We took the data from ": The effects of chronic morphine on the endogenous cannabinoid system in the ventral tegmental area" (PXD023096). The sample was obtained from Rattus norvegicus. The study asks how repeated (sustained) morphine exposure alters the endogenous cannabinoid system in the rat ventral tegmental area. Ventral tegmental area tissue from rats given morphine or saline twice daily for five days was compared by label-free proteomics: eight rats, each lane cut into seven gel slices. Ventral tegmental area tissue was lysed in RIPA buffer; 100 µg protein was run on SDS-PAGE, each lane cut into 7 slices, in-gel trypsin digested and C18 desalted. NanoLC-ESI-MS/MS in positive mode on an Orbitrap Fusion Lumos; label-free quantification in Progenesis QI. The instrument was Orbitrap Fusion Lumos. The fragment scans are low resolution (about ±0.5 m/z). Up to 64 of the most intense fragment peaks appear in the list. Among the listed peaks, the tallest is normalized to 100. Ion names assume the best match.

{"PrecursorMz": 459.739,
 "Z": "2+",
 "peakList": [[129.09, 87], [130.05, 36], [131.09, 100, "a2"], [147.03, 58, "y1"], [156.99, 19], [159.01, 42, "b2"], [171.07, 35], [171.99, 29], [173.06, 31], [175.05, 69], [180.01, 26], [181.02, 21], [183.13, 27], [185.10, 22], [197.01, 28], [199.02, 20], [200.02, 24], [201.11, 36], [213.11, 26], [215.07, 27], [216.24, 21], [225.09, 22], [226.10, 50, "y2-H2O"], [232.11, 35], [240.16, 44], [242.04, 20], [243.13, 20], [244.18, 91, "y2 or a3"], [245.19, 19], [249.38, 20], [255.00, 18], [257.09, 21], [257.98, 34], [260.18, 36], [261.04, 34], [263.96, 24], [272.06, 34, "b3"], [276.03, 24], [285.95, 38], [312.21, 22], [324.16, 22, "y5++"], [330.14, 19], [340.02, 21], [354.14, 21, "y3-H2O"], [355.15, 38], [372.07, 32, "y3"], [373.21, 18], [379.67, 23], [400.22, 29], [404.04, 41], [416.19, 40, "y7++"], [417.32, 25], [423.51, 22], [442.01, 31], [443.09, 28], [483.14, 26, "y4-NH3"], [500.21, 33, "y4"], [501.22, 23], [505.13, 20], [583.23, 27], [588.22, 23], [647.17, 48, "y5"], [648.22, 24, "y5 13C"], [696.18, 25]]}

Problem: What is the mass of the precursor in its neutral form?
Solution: Subtract 1.00728 from the m/z and multiply the result by 2: 917.463 Da.

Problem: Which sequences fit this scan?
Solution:
- SALM[Oxidation]QQPK (near certain, 99%)

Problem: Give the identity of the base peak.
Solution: The ion a2 gives the peak at m/z 131.09; it corresponds to the first 2 residues (SA), charge 1+, minus CO.

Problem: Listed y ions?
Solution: y1, y3, y4, y5 and y7.